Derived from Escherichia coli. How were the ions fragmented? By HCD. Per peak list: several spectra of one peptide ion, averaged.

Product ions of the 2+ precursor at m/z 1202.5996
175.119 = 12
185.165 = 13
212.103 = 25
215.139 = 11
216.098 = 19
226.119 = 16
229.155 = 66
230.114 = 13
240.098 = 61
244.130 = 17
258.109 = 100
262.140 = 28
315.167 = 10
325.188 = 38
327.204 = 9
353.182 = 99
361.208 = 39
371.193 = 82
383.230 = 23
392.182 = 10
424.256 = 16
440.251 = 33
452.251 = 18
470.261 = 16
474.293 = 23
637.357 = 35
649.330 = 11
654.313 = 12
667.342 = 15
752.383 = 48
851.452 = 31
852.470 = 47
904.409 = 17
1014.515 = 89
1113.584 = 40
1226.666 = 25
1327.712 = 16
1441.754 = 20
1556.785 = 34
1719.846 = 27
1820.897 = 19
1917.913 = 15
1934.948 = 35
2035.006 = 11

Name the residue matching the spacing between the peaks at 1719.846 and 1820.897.
Here the gap is 101.051, a match for threonine (T) with its residue mass of 101.048.

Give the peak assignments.
262.14 -> y(2); 361.21 -> y(3); 474.29 -> y(4); 637.36 -> y(5); 752.38 -> y(6); 851.45 -> y(7); 1014.52 -> y(8); 1113.58 -> y(9); 1226.67 -> y(10); 1327.71 -> y(11); 1441.75 -> y(12); 1556.79 -> y(13); 1719.85 -> y(14); 1820.90 -> y(15); 1934.95 -> y(16); 258.11 -> b(2); 371.19 -> b(3); 470.26 -> b(4); 244.13 -> y(2)-H2O; 1917.91 -> y(16)-NH3; 240.10 -> b(2)-H2O; 353.18 -> b(3)-H2O; 452.25 -> b(4)-H2O; 667.34 -> b(6)-H2O; 230.11 -> a(2); 215.14 -> int(TL); 216.10 -> int(NT); 315.17 -> int(VNT); 327.20 -> int(LVN); 392.18 -> int(DYI)

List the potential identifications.
EQLVNTYDNTLVYVDYIVDK, confident